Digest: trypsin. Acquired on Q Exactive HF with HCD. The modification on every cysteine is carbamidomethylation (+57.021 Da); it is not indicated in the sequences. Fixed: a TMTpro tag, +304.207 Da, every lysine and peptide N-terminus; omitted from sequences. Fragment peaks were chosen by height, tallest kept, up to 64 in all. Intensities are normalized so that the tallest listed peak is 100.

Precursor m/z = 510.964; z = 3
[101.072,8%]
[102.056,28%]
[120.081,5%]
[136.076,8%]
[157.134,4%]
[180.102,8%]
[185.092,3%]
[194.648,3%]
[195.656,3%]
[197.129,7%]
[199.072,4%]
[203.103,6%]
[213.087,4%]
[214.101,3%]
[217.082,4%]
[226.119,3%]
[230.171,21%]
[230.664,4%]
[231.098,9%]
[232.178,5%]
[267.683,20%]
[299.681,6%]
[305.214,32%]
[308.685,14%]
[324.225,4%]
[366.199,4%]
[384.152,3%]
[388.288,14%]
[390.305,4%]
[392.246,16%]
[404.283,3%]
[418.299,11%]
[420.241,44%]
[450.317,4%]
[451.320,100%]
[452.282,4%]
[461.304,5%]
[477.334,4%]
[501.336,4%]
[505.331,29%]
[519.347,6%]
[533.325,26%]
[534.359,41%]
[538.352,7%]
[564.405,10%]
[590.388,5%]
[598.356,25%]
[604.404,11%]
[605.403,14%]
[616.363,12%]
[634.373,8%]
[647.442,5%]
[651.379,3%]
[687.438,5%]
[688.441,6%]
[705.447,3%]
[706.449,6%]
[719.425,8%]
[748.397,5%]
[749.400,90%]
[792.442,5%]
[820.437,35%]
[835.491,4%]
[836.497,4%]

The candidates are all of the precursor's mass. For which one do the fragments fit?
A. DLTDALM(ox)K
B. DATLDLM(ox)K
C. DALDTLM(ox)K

A, namely DLTDALM(ox)K.

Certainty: 99%
What each peak is:
451.32 y1+
598.36 y2+
299.68 y2++
420.24 b1+
533.33 b2+
634.37 b3+
749.40 b4+
820.44 b5+
534.36 y2-CH4SO+
267.68 y2-CH4SO++
647.44 y3-CH4SO+
616.36 b3-H2O+
392.25 a1+
505.33 a2+
792.44 a5+
199.07 internal-TD-H2O
217.08 internal-TD
305.21 tag ion